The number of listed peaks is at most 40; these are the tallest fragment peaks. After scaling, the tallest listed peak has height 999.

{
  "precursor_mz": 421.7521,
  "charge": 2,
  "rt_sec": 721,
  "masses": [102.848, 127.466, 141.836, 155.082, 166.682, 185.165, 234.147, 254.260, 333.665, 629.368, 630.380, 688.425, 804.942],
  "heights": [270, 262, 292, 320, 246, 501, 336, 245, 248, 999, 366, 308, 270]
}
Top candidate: GPVLIESK
Conf.: fairly high, 90%
Mods: none
Chemical formula: C38H67N9O12
Share of listed intensity explained: 21%
Bond coverage: 2 of 7
Protein match: Thiamine pyrophosphate-dependent dehydrogenase E1 component subunit alpha (CPZ25_008600, A0A4V1GLY3)
Protein positions: 230-237
Fragment annotation: y_2 = 234.15, y_6 = 688.43, b_2 = 155.08

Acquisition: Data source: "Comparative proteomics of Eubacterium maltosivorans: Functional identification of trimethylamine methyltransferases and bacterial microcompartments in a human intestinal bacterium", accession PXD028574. The sample was taken from Eubacterium maltosivorans. Recorded for this sample: material: cells; medium: basal medium with 2.5 g/L peptone and 2.5 g/L yeast extract; treatment: choline; dose: 20 mM; time: late exponential phase. The digestion used trypsin. Instrument used: Orbitrap Exploris 480. Fragmentation used: HCD.